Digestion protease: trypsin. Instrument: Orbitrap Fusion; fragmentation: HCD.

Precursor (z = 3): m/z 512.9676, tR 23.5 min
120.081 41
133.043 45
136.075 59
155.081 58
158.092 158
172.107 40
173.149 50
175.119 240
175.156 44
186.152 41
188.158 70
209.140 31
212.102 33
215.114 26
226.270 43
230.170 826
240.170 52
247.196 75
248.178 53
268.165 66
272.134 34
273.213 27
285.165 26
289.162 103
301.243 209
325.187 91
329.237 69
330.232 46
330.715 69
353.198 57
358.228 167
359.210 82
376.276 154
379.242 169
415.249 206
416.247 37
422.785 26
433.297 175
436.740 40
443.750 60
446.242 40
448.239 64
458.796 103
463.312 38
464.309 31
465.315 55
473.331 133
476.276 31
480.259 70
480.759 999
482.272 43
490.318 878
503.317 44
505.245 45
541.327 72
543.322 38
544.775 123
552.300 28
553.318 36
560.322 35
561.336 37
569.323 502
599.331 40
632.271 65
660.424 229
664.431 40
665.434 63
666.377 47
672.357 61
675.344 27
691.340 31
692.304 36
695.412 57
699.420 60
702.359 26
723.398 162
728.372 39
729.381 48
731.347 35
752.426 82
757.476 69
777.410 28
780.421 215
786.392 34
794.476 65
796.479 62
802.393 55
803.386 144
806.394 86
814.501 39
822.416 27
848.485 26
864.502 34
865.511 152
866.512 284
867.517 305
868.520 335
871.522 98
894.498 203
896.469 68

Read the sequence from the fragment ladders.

The precursor has m/z 512.9676 and charge 3+, which gives a neutral mass of 1535.881 Da.

Here is the y series, read from the C-terminus and starting from water plus a proton (19.018):
y1 376.276: +357.258 = K(+229.16)
y2 433.297: +57.021 = G
y3 490.318: +57.021 = G
y? 660.424: +170.106 = a gap (could be A + V, or G + L/I, in either order)
y? 757.476: +97.052 = P
y? 814.501: +57.025 = G
y? 871.522: +57.021 = G
From the last y ion to the whole peptide (MH+): 665.37 = a gap that this step does not resolve

b series, N-terminal end first, starting from the mass of a proton (1.007):
b1 358.228: +357.221 = Q with the terminal +229.16
b2 415.249: +57.021 = G
b4 569.323: +154.074 = a gap (could be G + P, in either order)
b5 666.377: +97.054 = P
b6 723.398: +57.021 = G
b7 780.421: +57.023 = G

Result: [TMT6plex]-QG[154.074]PGGP[170.106]GGK[TMT6plex], incomplete where a mass is shown.

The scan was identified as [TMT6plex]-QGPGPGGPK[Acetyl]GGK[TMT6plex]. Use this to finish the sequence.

154.074: PG, 154.074 by calculation
170.106: K[Acetyl], 170.106 by calculation
Its calculated mass is 1535.883 Da, and the precursor gives 1535.881.

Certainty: fairly confident, 90%
Assignments:
int GPG 212.102
intact tag 230.170
int GPK[Acetyl] 325.187
a1+ 330.232
y4++ 330.715
b1+ 358.228
y1+ 376.276
y5++ 379.242
b2+ 415.249
y2+ 433.297
y8-NH3++ 476.276
y3+ 490.318
a4+ 541.327
b4-NH3+ 552.300
y10-NH3++ 553.318
b4+ 569.323
y4+ 660.424
b5+ 666.377
b6+ 723.398
a7+ 752.426
y5+ 757.476
b7+ 780.421
y6+ 814.501
y7+ 871.522